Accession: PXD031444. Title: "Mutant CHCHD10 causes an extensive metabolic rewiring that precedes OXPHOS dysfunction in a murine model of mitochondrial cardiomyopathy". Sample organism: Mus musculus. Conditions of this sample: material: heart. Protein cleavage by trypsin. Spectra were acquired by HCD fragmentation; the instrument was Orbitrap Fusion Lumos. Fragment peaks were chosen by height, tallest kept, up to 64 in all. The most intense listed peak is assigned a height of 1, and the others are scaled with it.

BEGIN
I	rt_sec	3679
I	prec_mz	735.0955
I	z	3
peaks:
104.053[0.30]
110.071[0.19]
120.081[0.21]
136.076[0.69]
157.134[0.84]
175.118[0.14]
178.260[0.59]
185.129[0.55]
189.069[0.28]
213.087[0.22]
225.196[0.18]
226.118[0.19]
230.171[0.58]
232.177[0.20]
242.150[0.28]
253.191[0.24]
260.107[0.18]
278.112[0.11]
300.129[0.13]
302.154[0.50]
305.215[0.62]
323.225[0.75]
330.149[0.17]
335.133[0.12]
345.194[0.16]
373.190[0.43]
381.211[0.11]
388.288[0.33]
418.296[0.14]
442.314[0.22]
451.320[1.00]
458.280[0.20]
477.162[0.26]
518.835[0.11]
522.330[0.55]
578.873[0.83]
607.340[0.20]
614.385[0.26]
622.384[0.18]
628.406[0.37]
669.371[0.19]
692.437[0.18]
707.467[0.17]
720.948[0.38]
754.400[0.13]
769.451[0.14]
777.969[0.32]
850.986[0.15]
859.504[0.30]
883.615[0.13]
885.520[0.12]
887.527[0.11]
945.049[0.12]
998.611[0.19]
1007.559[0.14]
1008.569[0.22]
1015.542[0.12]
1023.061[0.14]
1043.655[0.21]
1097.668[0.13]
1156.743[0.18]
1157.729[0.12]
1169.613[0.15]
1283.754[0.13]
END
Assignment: ALMGLYNGQVLC[+57.0215]K[+304.2071]K[+304.2071] (confidence 99%)
Modifications: carbamidomethylation on C12, a TMTpro tag on K13 and a TMTpro tag on K14 | Molecular formula: C86[13C]14H169N21[15N]4O25S2 | Calculated monoisotopic mass: 2202.2514 Da | Organism: Mus musculus | Observed mass: 2202.265 Da | Residues whose order the peaks leave open: A1-L2, M3-G4
Fragment annotation:
ion	m/z
imm. M	104.053
imm. Y	136.076
a2	157.134
b2	185.129
internal MG	189.069
internal YN	278.112
internal NGQ	300.129
internal LMG	302.154
cleaved tag	305.215
internal YNG	335.133
a4	345.194
b4	373.190
y2^2	442.314
y1	451.320
y3^2	522.330
y4^2	578.873
y5^2	628.406
y6^2	692.437
y7^2	720.948
y8-NH3^2	769.451
y8^2	777.969
y9-NH3^2	850.986
y9^2	859.504
y2	883.615
y3	1043.655
y4	1156.743